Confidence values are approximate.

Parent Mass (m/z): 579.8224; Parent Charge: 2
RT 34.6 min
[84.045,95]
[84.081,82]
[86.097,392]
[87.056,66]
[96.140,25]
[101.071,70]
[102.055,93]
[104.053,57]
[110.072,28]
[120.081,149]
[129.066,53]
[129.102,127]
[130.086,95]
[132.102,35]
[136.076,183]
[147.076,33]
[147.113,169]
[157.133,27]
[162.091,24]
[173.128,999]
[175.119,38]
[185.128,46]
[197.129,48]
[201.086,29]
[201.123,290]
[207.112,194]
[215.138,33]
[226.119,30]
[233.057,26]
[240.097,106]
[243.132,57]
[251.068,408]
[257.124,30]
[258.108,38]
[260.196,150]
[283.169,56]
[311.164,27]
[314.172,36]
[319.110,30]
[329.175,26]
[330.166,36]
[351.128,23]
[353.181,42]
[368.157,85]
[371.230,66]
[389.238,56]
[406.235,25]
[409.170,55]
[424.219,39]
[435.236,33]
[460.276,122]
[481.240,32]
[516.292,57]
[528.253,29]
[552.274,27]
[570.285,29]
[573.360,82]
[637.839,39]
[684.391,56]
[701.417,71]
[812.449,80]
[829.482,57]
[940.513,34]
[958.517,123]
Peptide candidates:
1. SLEQQLAELK (prob. 0.99)
Modified residues: none
Elemental formula: C50H87N13O18
Monoisotopic mass: 1157.6292 Da
Precursor mass error: +0.9 ppm
Intensity explained: 65%
Observed mass: 1157.630 Da
Fragment matches: Imm-E-H2O at 84.05, Imm-K-NH3 at 84.08, Imm-L/I at 86.10, Imm-Q at 101.07, Imm-E at 102.06, y1-H2O at 129.10, y1-NH3 at 130.09, y1 at 147.11, int LA-CO at 157.13, a2 at 173.13, int LA at 185.13, int AE at 201.09, b2 at 201.12, int LE-CO at 215.14, int EQ-H2O at 240.10, int LE at 243.13, int QQ at 257.12, int EQ at 258.11, y2 at 260.20, int LAE at 314.17, b3 at 330.17, y3-H2O at 371.23, y3 at 389.24, y7-H2O(2+) at 406.24, y4 at 460.28, y5 at 573.36, y6-NH3 at 684.39, y6 at 701.42, y7-NH3 at 812.45, y7 at 829.48, y8-H2O at 940.51, y8 at 958.52

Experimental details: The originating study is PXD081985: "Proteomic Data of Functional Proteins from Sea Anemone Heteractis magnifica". Proteins of the sea anemone Heteractis magnifica tentacle and column were profiled by integrating transcriptome and shotgun proteomics to catalogue venom and functional protein families. This deposit holds tissue proteome runs; the tissues were compared descriptively. Digestion protease: trypsin. Which instrument and fragmentation? Q Exactive and HCD.